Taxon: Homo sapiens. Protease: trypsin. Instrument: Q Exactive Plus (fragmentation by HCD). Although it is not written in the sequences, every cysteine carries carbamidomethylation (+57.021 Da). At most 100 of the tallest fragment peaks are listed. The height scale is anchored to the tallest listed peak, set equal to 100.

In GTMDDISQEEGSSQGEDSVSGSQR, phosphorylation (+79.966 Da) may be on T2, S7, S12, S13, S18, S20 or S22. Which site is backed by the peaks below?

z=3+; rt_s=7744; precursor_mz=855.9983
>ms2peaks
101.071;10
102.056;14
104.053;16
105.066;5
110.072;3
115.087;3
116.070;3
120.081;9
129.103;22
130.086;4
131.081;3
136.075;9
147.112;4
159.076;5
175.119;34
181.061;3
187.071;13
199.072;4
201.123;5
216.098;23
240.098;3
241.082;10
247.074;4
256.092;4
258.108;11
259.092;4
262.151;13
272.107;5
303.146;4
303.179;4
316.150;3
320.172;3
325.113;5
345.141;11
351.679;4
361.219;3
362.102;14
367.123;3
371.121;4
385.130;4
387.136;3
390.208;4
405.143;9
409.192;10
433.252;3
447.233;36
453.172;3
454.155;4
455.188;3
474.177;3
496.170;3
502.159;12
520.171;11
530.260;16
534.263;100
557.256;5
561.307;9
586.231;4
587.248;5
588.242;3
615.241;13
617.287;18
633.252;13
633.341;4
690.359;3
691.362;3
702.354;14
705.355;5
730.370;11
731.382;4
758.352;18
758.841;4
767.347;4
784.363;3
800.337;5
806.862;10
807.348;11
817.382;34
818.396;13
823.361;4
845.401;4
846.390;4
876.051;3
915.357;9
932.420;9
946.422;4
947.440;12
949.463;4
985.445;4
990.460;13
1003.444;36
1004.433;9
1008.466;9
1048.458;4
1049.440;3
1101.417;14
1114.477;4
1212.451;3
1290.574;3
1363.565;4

Localization to S18 is in line with y5 at 534.263 and y6 at 633.341; localization to S20 is not. The modification must be on S18, not on S22, to fit y4 at 447.233, y5 at 534.263 and y6 at 633.341. y7 at 800.337 and y10 at 1101.417: consistent with S18, not with S13. The site of modification is S18; the peptide is GTMDDISQEEGSSQGEDS[Phospho]VSGSQR.

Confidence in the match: secure
Fragment annotation: 175.119 [y1]; 303.179 [y2]; 390.208 [y3]; 447.233 [y4]; 534.263 [y5]; 633.341 [y6]; 800.337 [y7]; 915.357 [y8]; 1101.417 [y10]; 615.241 [y11++]; 159.076 [b2]; 405.143 [b4]; 520.171 [b5]; 633.252 [b6]; 702.354 [y7-H3PO4]; 351.679 [y7-H3PO4++]; 817.382 [y8-H3PO4]; 409.192 [y8-H3PO4++]; 946.422 [y9-H3PO4]; 1003.444 [y10-H3PO4]; 1212.451 [y11-NH3]; 272.107 [b3-H2O]; 387.136 [b4-H2O]; 502.159 [b5-H2O]; 131.081 [a2]; 187.071 [int EG]; 201.123 [int IS]; 216.098 [int SQ]; 240.098 [int QE-H2O]; 241.082 [int EE-H2O]; 247.074 [int MD]; 258.108 [int QE]; 259.092 [int EE]; 316.150 [int DIS]; 345.141 [int SQE]; 362.102 [int MDD]; 101.071 [Q immonium]; 102.056 [E immonium]; 104.053 [M immonium]